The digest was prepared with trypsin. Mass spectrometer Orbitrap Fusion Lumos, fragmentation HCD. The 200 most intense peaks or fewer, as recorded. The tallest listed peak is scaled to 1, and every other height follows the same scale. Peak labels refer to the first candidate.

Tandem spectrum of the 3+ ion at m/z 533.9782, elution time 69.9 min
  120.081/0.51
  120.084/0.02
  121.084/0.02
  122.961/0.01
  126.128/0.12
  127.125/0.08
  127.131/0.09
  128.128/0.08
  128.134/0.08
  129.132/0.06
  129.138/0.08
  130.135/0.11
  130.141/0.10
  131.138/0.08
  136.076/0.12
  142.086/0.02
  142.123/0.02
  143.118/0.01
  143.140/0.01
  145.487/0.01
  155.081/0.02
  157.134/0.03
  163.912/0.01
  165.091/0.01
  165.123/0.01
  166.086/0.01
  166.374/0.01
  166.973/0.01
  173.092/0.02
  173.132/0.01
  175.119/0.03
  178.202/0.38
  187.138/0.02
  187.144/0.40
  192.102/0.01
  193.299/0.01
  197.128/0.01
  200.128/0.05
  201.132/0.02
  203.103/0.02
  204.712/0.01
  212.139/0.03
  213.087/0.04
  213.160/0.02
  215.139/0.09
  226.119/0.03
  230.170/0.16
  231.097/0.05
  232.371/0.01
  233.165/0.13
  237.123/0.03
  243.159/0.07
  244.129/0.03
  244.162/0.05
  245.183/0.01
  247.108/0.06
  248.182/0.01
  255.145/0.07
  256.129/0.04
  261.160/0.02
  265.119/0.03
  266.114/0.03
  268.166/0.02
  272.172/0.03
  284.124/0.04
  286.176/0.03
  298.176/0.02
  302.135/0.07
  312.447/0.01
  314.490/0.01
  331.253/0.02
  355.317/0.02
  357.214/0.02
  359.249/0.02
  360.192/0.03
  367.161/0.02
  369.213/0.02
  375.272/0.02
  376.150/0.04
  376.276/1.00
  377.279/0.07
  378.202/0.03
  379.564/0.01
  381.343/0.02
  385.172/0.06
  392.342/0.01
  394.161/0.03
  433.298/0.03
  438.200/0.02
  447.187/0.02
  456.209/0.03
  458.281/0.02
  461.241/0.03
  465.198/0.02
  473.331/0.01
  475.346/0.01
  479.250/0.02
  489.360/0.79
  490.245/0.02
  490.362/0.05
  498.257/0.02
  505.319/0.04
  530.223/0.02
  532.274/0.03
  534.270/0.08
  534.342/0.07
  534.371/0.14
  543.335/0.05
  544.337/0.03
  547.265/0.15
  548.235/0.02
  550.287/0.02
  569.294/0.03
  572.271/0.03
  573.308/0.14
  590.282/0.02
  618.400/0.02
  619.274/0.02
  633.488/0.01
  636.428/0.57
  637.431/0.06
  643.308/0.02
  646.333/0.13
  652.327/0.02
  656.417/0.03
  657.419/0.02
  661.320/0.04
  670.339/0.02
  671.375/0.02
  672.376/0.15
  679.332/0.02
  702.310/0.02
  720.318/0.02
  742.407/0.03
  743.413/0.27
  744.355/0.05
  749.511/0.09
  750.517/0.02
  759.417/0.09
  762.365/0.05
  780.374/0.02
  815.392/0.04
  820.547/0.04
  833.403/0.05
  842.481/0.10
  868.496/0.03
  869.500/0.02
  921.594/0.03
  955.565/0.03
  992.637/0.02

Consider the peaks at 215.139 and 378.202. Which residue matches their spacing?
The residue matching the gap of 163.063 is tyrosine (Y), residue mass 163.063.

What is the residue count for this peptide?
Its length is 12 residues.

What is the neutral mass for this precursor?
M = (m/z − 1.00728) × 3 = 1598.913 Da.

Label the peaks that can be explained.
120.081 imm F; 121.084 imm F 13C; 126.128 reporter ion; 127.125 reporter ion; 127.131 reporter ion; 128.128 reporter ion; 128.134 reporter ion; 129.132 reporter ion; 129.138 reporter ion; 130.135 reporter ion; 130.141 reporter ion; 131.138 reporter ion; 136.076 imm Y; 155.081 internal-AT-H2O; 173.092 internal-AT; 187.144 a2; 197.128 b2-H2O; 203.103 internal-TE-CO; 213.087 internal-TE-H2O; 215.139 b2; 226.119 internal-ATA-H2O; 230.170 whole tag; 231.097 internal-TE; 233.165 internal-LF-CO; 237.123 internal-YT-CO; 244.129 internal-ATA; 245.183 y2^2; 247.108 internal-YT-H2O; 261.160 internal-LF; 265.119 internal-YT; 268.166 internal-TAL-H2O; 284.124 internal-TEA-H2O; 286.176 internal-TAL; 302.135 internal-TEA; 357.214 internal-ATAL; 359.249 y1-NH3; 360.192 b3-H2O; 376.150 internal-YTE-H2O; 376.276 y1; 377.279 y1 13C; 378.202 b3; 394.161 internal-YTE; 461.241 b4-H2O; 465.198 internal-YTEA; 479.250 b4; 489.360 y2; 490.362 y2 13C; 590.282 b5-H2O; 636.428 y3; 637.431 y3 13C; 661.320 b6-H2O; 679.332 b6; 749.511 y4; 750.517 y4 13C; 762.365 b7-H2O; 780.374 b7; 820.547 y5; 833.403 b8-H2O; 921.594 y6; 992.637 y7

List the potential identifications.
TLYTEATALFIK(tmt)
Chance of being right: 99%

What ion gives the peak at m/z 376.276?
m/z 376.276 is assigned as y1, that is, the last residue (K), charge 1+.

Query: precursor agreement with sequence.
A theoretical m/z of 533.9780 puts the error at +0.3 ppm.